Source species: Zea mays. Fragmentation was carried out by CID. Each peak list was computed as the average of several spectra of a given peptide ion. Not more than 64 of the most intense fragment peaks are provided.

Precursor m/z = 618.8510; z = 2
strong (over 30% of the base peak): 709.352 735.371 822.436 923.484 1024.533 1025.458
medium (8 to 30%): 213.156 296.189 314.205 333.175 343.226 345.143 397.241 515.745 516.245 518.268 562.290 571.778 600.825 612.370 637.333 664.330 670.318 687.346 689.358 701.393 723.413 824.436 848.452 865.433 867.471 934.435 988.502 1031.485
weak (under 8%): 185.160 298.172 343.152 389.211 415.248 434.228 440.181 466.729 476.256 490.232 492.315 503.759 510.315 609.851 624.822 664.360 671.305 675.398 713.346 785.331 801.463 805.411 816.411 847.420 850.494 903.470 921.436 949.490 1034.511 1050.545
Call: LVTTLFQTTGR
Assignment confidence: 99%
Mods: none; Cleavages seen: 7 of 10; Residues whose order the peaks leave open: L1-V2, T9-R11
Marked peaks: 709.352: y6 | 1024.533: y9 | 923.484: y8 | 822.436: y7 | 562.290: y5 | 213.156: b2 | 333.175: y3 | 296.189: b3-H2O | 397.241: b4-H2O | 314.205: b3 | 988.502: b9-NH3 | 434.228: y4 | 609.851: p-H2O²⁺ | 415.248: b4 | 805.411: y7-NH3 | 675.398: b6 | 185.160: a2 | 510.315: b5-H2O | 389.211: int LFQ | 503.759: y9-H2O²⁺